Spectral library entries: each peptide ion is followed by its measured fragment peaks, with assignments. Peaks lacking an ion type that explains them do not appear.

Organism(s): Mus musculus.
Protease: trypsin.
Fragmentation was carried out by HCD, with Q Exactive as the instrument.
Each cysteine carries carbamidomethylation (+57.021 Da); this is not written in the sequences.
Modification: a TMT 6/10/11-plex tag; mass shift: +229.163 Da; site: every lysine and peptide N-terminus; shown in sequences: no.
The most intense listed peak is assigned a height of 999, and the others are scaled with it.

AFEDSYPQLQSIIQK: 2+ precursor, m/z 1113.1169
    120.081 = 104 <imm(F)>
    136.076 = 60 <imm(Y)>
    226.119 = 187 <int PQ>
    230.170 = 999 <cleaved tag>
    273.213 = 142 <a1>
    301.208 = 260 <b1>
    339.203 = 49 <int PQL>
    376.276 = 358 <y1>
    420.282 = 54 <a2>
    448.277 = 103 <b2>
    467.261 = 44 <int PQLQ>
    487.309 = 46 <y2-NH3>
    504.334 = 184 <y2>
    549.323 = 49 <a3>
    577.317 = 112 <b3>
    617.418 = 174 <y3>
    692.346 = 462 <b4>
    730.501 = 45 <y4>
    761.367 = 60 <b5-H2O>
    779.378 = 177 <b5>
    817.532 = 84 <y5>
    914.447 = 167 <a6>
    924.430 = 65 <b6-H2O>
    942.440 = 166 <b6>
    945.592 = 54 <y6>
    1283.786 = 61 <y9>
Confidence in the match: very high, 99%